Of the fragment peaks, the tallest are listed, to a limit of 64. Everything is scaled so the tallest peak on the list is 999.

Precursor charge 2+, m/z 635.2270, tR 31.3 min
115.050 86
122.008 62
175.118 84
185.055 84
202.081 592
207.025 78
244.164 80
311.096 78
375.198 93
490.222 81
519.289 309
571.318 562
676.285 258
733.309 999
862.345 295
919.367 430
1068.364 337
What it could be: {"SNC(+45.99)GEGGEDAER": "99%"}
Modified residues: methylthio (MMTS) blocking on C3 | Precursor error: -0.2 ppm | Share of listed intensity explained: 76% | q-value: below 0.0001 | Protein: Glutamate synthase [NADH] (GLT1, Q12680) | Location: 965-976 | Order taken from the database: S1-N2, G7-E8, A10-E11
Peak annotations:
115.050 86 int. GG
122.008 62 ?
175.118 84 y1
185.055 84 b2-NH3
202.081 592 b2
207.025 78 int. C(+45.99)G
244.164 80 ?
311.096 78 ?
375.198 93 y3
490.222 81 y4
519.289 309 ?
571.318 562 ?
676.285 258 y6
733.309 999 y7
862.345 295 y8
919.367 430 y9
1068.364 337 y10

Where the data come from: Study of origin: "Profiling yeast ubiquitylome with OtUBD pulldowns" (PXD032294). The specimen is from Saccharomyces cerevisiae. Experimental condition: material: whole cell lysate, affinity pulldown eluate; medium: YPD; time: mid-exponential phase. Protease used: trypsin. The mass spectrometer was Q Exactive.